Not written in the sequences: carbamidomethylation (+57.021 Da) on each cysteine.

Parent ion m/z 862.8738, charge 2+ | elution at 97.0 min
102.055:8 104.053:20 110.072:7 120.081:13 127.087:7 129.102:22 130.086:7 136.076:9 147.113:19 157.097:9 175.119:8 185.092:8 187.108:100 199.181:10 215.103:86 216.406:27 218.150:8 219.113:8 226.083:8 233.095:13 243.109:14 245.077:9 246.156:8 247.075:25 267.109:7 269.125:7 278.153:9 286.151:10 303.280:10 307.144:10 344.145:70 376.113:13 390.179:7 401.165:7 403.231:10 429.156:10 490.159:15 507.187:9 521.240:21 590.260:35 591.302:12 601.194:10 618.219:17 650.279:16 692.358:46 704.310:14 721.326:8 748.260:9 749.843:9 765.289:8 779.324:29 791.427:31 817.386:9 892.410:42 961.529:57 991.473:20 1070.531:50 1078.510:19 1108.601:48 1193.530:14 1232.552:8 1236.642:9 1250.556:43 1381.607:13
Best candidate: DVEMGN[+0.9840]SVIEENEMK
Match probability: 99%
Precursor mass error: +2.9 ppm; Intensity explained: 45%; Bond coverage: 12 of 14; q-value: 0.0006; Protein: Excitatory amino acid transporter 1 (SLC1A3, P43003); Location: 506-520; Organism: Homo sapiens; Measured neutral mass: 1723.733 Da; Order not fixed by the main ion series: D1-V2, N12-E13
Assignments: 102.055 -> E immonium; 104.053 -> M immonium; 129.102 -> y1-H2O; 130.086 -> y1-NH3; 147.113 -> y1; 187.108 -> a2; 215.103 -> b2; 278.153 -> y2; 344.145 -> b3; 521.240 -> y4; 650.279 -> y5; 779.324 -> y6; 892.410 -> y7; 991.473 -> y8; 1078.510 -> y9; 1193.530 -> y10; 1232.552 -> y11-H2O; 1250.556 -> y11; 1381.607 -> y12

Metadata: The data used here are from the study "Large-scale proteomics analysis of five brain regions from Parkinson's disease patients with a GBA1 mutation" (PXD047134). This sample is of Homo sapiens origin. Experimental condition: material: brain tissue; clinical group: control. enzyme=trypsin. Instrument and fragmentation method: Q Exactive HF, HCD.